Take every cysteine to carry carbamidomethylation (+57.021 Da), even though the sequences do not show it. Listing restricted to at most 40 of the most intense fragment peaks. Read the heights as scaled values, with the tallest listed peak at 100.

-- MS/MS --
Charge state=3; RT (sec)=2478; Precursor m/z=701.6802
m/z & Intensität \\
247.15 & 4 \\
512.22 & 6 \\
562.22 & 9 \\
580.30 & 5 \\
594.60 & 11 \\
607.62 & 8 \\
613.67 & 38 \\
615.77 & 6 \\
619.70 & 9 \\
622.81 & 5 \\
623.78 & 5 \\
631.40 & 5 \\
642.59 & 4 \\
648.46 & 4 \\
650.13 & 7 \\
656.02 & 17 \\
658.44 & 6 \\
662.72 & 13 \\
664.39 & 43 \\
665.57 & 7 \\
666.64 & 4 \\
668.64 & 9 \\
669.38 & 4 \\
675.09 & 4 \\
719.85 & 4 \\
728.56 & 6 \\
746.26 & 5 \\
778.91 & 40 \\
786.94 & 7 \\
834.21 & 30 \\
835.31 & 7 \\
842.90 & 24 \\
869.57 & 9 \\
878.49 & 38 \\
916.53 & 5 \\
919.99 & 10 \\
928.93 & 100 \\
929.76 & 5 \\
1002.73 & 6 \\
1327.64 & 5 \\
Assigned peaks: {"y10(2+)": 615.77, "y11 +P": 1327.64, "y11(2+)": 664.39, "y12(2+) +Q": 728.56, "y13(2+) +T": 778.91, "y14(2+) +Q": 842.90, "y15(2+) +A": 878.49, "y16(2+) +T": 928.93, "y16(3+)": 619.70, "y17(2+) +F": 1002.73, "y17(3+)": 668.64, "b2 +VF": 247.15, "b6": 648.46, "y10-NH3(2+)": 607.62, "y15-H2O(2+)": 869.57, "y16-H2O(2+)": 919.99, "y17-H2O(3+)": 662.72, "b6-NH3": 631.40, "y14(3+) or b10-NH3(2+)": 562.22, "y14-H2O(2+) or y14-NH3(2+)": 834.21}
Peptide call: VFTAQTQPHEEQLNGTFR [99%]
Monoisotopic mass: 2102.0181 Da | Precursor error: +0.3 ppm | Matched intensity: 71% | Bonds covered: 8 of 17 | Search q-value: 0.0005 | Observed mass: 2102.019 Da | Residues whose order the peaks leave open: H9-R18

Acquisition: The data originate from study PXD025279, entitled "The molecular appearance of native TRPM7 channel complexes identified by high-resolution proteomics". Membrane fractions solubilised with CL-47 or CL-91, antibody pull-down on Dynabeads, SDS-PAGE, in-gel trypsin digestion, nanoLC C18, Orbitrap Elite, label-free quantification. Enzyme used for proteolysis: trypsin. The peptides were measured on LTQ Orbitrap Elite. Fragment tolerance: 0.5 m/z.